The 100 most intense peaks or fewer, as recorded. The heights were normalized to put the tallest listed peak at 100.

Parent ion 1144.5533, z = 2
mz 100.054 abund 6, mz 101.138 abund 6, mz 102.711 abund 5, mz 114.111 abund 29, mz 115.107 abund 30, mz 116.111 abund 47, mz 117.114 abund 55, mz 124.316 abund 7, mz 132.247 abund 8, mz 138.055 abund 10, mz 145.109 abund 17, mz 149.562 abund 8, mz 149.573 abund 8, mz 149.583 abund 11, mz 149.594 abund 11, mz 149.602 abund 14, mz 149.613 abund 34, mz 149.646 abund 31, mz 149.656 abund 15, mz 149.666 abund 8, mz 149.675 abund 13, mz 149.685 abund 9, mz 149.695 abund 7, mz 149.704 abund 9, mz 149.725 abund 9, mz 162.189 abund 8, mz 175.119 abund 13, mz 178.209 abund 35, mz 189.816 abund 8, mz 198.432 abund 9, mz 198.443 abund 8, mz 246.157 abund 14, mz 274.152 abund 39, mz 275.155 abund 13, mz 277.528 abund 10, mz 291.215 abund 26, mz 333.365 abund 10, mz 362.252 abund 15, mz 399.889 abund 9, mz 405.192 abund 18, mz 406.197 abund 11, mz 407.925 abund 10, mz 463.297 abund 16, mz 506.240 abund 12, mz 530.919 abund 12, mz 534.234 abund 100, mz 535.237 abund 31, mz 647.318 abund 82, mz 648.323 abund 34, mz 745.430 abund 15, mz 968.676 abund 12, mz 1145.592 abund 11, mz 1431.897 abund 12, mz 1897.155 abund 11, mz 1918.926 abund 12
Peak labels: b3 (534.234); b4 (647.318); reporter (117.114); reporter (116.111); b1 (274.152); b4 M+1 (648.323); b3 M+1 (535.237); reporter (115.107); reporter (114.111); y1 (291.215); b2 (405.192); intact tag (145.109); y3 (463.297); y2 (362.252); y6 (745.430); a1 (246.157); b1 M+1 (275.155); a3 (506.240); b2 M+1 (406.197)
Call: (+144.10)-EMELFFPSSGGC(+57.02)GPANTAK(+144.10)
Posterior probability: 90%
Could also be: none in contention
Modifications: an iTRAQ 4-plex tag on the N-terminus, carbamidomethylation on C12 and an iTRAQ 4-plex tag on K19 | Formula: C94[13C]6H154N24[15N]2O31S2 | Intensity explained: 59% | Bonds covered: 8 of 18 | Protein: Nucleoside diphosphate kinase homolog 7 (Nme7, Q9QXL8) | Protein positions: 236-254 | Precursor neutral mass: 2287.092 Da | Order not fixed by the main ion series: F5-G13, P14-N16

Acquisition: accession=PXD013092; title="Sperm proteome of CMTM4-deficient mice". The sample was obtained from Mus musculus. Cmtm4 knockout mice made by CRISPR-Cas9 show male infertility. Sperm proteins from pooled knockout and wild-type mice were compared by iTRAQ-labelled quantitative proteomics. Sample conditions: material: sperm; itraq mix: Cmtm4 knockout and wild type. The proteins had been digested by trypsin. The instrument used was Q Exactive.